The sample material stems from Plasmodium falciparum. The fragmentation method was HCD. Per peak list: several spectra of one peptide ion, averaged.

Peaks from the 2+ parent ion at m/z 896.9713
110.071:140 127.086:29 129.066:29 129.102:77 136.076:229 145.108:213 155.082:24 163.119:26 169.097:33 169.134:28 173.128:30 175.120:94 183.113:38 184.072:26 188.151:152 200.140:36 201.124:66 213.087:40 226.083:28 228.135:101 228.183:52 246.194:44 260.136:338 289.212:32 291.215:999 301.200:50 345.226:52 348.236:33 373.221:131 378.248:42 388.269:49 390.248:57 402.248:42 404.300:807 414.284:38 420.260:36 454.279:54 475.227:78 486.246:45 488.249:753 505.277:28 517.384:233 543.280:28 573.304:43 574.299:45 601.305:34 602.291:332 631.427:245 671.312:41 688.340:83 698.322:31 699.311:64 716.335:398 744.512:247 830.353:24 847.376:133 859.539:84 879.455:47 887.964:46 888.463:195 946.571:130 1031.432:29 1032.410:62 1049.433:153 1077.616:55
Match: [iTRAQ4plex]-DLDNNMSDLNILK[iTRAQ4plex] (near certain)
Mods: an iTRAQ 4-plex tag on the N-terminus and an iTRAQ 4-plex tag on K13
Chemical formula: C70[13C]6H129N19[15N]2O26S
Calculated mass: 1791.9280 Da
Cleavages seen: 12 of 12
Peak assignments:
  145.108 intact tag
  200.140 LN-CO internal
  228.135 LN internal
  260.136 b1
  291.215 y1
  345.226 a2
  373.221 b2
  404.300 y2
  488.249 b3
  517.384 y3
  574.299 a4
  602.291 b4
  631.427 y4
  688.340 a5
  698.322 b5-H2O
  699.311 b5-NH3
  716.335 b5
  744.512 y5
  830.353 b6-NH3
  847.376 b6
  859.539 y6
  887.964 precursor-H2O^2
  888.463 precursor-NH3^2
  946.571 y7
  1031.432 b8-H2O
  1032.410 b8-NH3
  1049.433 b8
  1077.616 y8